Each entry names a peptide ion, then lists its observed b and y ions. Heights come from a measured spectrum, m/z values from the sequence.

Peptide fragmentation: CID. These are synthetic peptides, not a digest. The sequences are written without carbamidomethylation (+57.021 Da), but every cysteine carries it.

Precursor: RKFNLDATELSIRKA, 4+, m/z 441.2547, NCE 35
182.776	3	b4+++
216.640	2	b3++
218.150	3	y2
244.171	4	y4++
273.661	3	b4++
282.492	1	b7+++
285.203	7	b2
287.687	30	y5++
306.519	1	y8+++
316.175	25	b8+++
330.203	6	b5++
344.229	76	y6++
359.189	1	b9+++
368.540	2	y10+++
374.251	20	y3
387.716	20	b6++
396.884	4	b10+++
406.235	9	y11+++
408.751	12	y7++
423.235	100	b7++
425.895	28	b11+++
432.272	54	b3
459.274	22	y8++
463.589	2	b12+++
473.759	16	b8++
487.335	44	y4
493.272	12	y13+++
494.793	62	y9++
515.623	12	b13+++
535.970	6	y14+++
538.280	81	b9++
546.315	11	b4
552.306	92	y10++
558.321	28	b14+++
574.367	96	y5
594.822	17	b10++
608.848	17	y11++
638.338	5	b11++
659.399	3	b5
665.870	3	y12++
687.451	19	y6
739.404	3	y13++
772.931	2	b13++
774.426	6	b6
816.494	4	y7
845.463	4	b7
946.510	1	b8
1075.553	1	b9

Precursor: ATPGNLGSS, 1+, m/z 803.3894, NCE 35
554.293	3	b6
611.315	1	b7
631.305	100	y7
698.347	4	b8

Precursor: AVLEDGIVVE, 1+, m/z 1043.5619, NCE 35
413.239	2	b4
516.303	2	y5
528.266	5	b5
585.288	4	b6
631.330	3	y6
698.372	48	b7
760.372	4	y7
797.440	100	b8
873.456	7	y8
896.509	95	b9
972.525	3	y9

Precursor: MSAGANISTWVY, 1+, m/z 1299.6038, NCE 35
467.229	1	y3
532.218	3	b6
645.302	18	b7
655.309	2	y5
732.334	5	b8
768.393	3	y6
833.382	13	b9
882.436	5	y7
953.473	4	y8
1010.494	2	y9
1019.461	59	b10
1081.531	8	y10
1118.530	100	b11
1168.563	1	y11

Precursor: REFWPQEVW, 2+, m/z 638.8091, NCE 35
205.097	15	y1
304.166	9	y2
433.219	7	b3
487.230	37	b7++
536.764	100	b8++
619.299	57	b4
658.320	51	y5
716.352	1	b5
844.410	12	b6
973.453	26	b7
1072.521	61	b8

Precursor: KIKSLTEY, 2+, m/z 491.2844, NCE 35
182.081	43	y1
242.186	17	b2
311.124	9	y2
336.226	3	b6++
370.281	29	b3
400.747	100	b7++
412.171	17	y3
525.255	6	y4
570.397	31	b5
612.288	11	y5
671.445	51	b6
740.383	63	y6
800.488	77	b7
853.467	89	y7

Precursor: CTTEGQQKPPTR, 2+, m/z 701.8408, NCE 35
262.086	2	b2
363.133	3	b3
373.219	4	y3
427.746	2	y7++
470.272	100	y4
492.176	1	b4
520.778	4	y9++
571.302	7	y10++
598.367	13	y5
621.826	4	y11++
677.256	10	b6
726.426	13	y6
805.315	21	b7
854.484	4	y7
911.506	10	y8
933.409	20	b8
1040.548	6	y9
1141.596	2	y10

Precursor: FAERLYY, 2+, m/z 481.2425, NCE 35
182.081	48	y1
219.113	16	b2
345.145	20	y2
348.155	3	b3
372.190	2	y5++
390.706	27	b6++
407.708	1	y6++
458.229	22	y3
504.257	7	b4
614.330	9	y4
617.341	25	b5
743.372	46	y5
780.404	100	b6
814.409	10	y6